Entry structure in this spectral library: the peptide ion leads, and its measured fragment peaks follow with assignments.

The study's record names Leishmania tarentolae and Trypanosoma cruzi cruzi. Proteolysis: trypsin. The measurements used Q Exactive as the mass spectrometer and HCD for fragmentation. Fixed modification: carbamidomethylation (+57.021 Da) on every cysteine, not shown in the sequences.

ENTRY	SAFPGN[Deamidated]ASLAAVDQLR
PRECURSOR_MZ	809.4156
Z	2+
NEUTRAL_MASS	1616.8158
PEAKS
- [120.081,100%] "imm(F)"
- [125.301,3%]
- [127.087,4%] "int(PG-CO)"
- [131.082,7%] "a2"
- [137.842,3%]
- [155.082,12%] "int(PG)"
- [159.076,15%] "b2"
- [171.775,3%]
- [173.092,4%]
- [175.119,7%] "y1"
- [178.053,8%]
- [179.742,3%]
- [194.584,3%]
- [210.025,59%]
- [217.135,3%] "int(FP-CO)"
- [245.126,4%] "int(FP)"
- [261.124,3%]
- [270.108,16%] "int(PGN[Deamidated])"
- [283.338,3%]
- [306.146,7%] "b3"
- [313.150,9%]
- [341.146,32%] "int(PGN[Deamidated]A)"
- [410.166,3%]
- [416.261,13%] "y3"
- [417.175,5%] "int(FPGN[Deamidated])"
- [428.179,6%] "int(PGN[Deamidated]AS)"
- [523.247,6%]
- [531.289,10%] "y4"
- [531.372,3%]
- [541.260,5%] "int(PGN[Deamidated]ASL)"
- [594.285,6%]
- [612.301,5%]
- [630.358,9%] "y5"
- [656.846,14%] "y13 2+"
- [701.393,20%] "y6"
- [772.430,28%] "y7"
- [836.659,4%]
- [885.519,13%] "y8"
- [972.547,35%] "y9"
- [1016.997,4%]
- [1043.571,18%] "y10"
- [1158.604,24%] "y11"
- [1159.621,5%]
- [1215.635,21%] "y12"
- [1312.691,25%] "y13"
- [1668.719,4%]
Estimated confidence: 99%

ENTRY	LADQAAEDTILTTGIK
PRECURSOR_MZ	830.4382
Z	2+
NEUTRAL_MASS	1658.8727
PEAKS
- [129.102,34%] "y1-H2O"
- [130.065,13%]
- [130.086,18%] "y1-NH3"
- [133.061,18%]
- [136.075,9%]
- [147.113,30%] "y1"
- [157.134,40%] "a2"
- [159.092,36%]
- [160.079,17%]
- [185.129,41%] "b2"
- [187.071,8%] "int(AD)"
- [200.103,10%] "int(QA)"
- [200.140,9%]
- [205.100,15%]
- [210.025,23%]
- [211.143,9%]
- [216.133,8%]
- [227.103,8%]
- [228.134,14%]
- [233.096,14%]
- [234.145,46%]
- [244.093,46%] "int(DQ)"
- [298.103,11%]
- [300.154,28%] "b3"
- [305.181,28%]
- [315.130,54%] "int(ADQ)"
- [317.182,35%]
- [317.216,11%] "y3"
- [369.140,9%]
- [386.169,32%] "int(ADQA)"
- [411.184,7%] "b4-NH3"
- [418.264,27%] "y4"
- [428.215,25%] "b4"
- [454.229,13%]
- [457.203,7%]
- [471.254,9%] "a5"
- [482.228,10%] "b5-NH3"
- [491.260,26%]
- [499.255,16%] "b5"
- [519.312,34%] "y5"
- [572.985,7%]
- [632.396,24%] "y6"
- [714.381,12%]
- [745.481,10%] "y7"
- [846.529,25%] "y8"
- [937.505,11%]
- [961.557,39%] "y9"
- [1028.510,7%]
- [1056.514,10%]
- [1072.593,10%] "y10-H2O"
- [1090.602,66%] "y10"
- [1091.592,15%]
- [1143.638,9%] "y11-H2O"
- [1161.636,100%] "y11"
- [1169.599,32%]
- [1232.673,73%] "y12"
- [1233.656,12%]
- [1327.692,14%]
- [1355.666,12%]
- [1361.667,18%]
- [1398.720,8%]
- [1426.709,19%]
- [1427.769,20%]
- [1475.764,16%] "y14"
Estimated confidence: 90%